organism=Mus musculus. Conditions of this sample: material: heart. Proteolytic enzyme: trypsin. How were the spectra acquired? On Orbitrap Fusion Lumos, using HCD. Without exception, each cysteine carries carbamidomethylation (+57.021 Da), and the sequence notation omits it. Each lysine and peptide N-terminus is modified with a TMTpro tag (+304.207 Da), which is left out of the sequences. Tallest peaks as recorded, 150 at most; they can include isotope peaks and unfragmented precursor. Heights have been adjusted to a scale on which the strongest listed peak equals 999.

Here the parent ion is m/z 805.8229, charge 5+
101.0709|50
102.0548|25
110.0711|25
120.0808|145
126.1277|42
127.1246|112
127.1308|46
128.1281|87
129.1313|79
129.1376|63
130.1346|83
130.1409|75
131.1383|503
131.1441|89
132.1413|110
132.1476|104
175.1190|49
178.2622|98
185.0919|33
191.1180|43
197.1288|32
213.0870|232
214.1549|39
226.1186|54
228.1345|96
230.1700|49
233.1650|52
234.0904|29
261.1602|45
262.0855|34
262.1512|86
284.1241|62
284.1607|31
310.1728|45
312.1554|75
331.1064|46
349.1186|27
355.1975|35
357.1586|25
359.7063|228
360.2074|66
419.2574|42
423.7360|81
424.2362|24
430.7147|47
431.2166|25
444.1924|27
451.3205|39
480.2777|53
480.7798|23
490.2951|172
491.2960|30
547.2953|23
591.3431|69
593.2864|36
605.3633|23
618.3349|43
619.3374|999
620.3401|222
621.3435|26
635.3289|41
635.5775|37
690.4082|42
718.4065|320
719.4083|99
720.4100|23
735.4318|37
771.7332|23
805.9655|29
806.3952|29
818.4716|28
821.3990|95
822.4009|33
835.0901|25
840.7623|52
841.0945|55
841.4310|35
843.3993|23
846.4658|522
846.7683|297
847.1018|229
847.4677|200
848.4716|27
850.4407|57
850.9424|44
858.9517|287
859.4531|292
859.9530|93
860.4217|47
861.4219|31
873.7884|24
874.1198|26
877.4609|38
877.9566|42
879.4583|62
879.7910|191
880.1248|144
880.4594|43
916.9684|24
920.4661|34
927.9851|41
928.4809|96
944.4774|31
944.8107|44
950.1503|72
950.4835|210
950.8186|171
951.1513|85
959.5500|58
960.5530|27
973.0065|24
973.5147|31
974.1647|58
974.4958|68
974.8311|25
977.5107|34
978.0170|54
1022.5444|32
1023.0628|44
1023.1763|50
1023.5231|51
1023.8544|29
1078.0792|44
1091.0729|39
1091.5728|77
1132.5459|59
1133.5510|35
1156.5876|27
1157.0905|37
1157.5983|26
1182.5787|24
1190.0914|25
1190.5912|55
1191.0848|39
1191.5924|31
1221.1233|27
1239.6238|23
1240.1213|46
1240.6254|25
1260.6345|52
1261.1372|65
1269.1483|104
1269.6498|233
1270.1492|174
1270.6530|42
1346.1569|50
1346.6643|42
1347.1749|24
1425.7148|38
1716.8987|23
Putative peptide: GGAEVQIFAPDVPQMHVIDHTKGEPSERESR, very high
Modifications: only the fixed ones
Molecular formula: C162[13C]14H280N46[15N]4O55S
Matched intensity: 70%
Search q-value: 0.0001
Precursor neutral mass: 4024.078 Da
Annotated peaks:
175.1190 → y1
262.1512 → y2
547.2953 → y4
226.1186 → y5+++
860.4217 → y7
430.7147 → y7++
1716.8987 → y12
858.9517 → y12++
973.0065 → y14++
1022.5444 → y15++
1091.0729 → y16++
1156.5876 → y17++
1269.1483 → y19++
879.4583 → y20+++
950.1503 → y22+++
419.2574 → b2
490.2951 → b3
619.3374 → b4
718.4065 → b5
846.4658 → b6
959.5500 → b7
843.3993 → y7-NH3
850.4407 → y12-NH3++
1260.6345 → y19-NH3++
591.3431 → a4
690.4082 → a5
818.4716 → a6
185.0919 → internal-PS
197.1288 → internal-VP
213.0870 → internal-PD
228.1345 → internal-VQ
233.1650 → internal-IF-CO
261.1602 → internal-IF
284.1241 → internal-APD
312.1554 → internal-PDV
357.1586 → internal-PQM
593.2864 → internal-PQMHV
101.0709 → imm Q
102.0548 → imm E
110.0711 → imm H
120.0808 → imm F
126.1277 → reporter
127.1246 → reporter
127.1308 → reporter
128.1281 → reporter
129.1313 → reporter
129.1376 → reporter
130.1346 → reporter
130.1409 → reporter
131.1383 → reporter
131.1441 → reporter
132.1413 → reporter
132.1476 → reporter
431.2166 → y7++ isotope
491.2960 → b3 isotope
620.3401 → b4 isotope
621.3435 → b4 2nd isotope
719.4083 → b5 isotope
720.4100 → b5 2nd isotope
847.4677 → b6 isotope
848.4716 → b6 2nd isotope
850.9424 → y12-NH3++ isotope
859.4531 → y12++ isotope
859.9530 → y12++ 2nd isotope
861.4219 → y7 isotope
879.7910 → y20+++ isotope
880.1248 → y20+++ 2nd isotope
880.4594 → y20+++ 3rd isotope
950.4835 → y22+++ isotope
950.8186 → y22+++ 2nd isotope
951.1513 → y22+++ 3rd isotope
960.5530 → b7 isotope
973.5147 → y14++ isotope
1091.5728 → y16++ isotope
1157.0905 → y17++ isotope
1157.5983 → y17++ 2nd isotope
1261.1372 → y19-NH3++ isotope
1269.6498 → y19++ isotope
1270.1492 → y19++ 2nd isotope
1270.6530 → y19++ 3rd isotope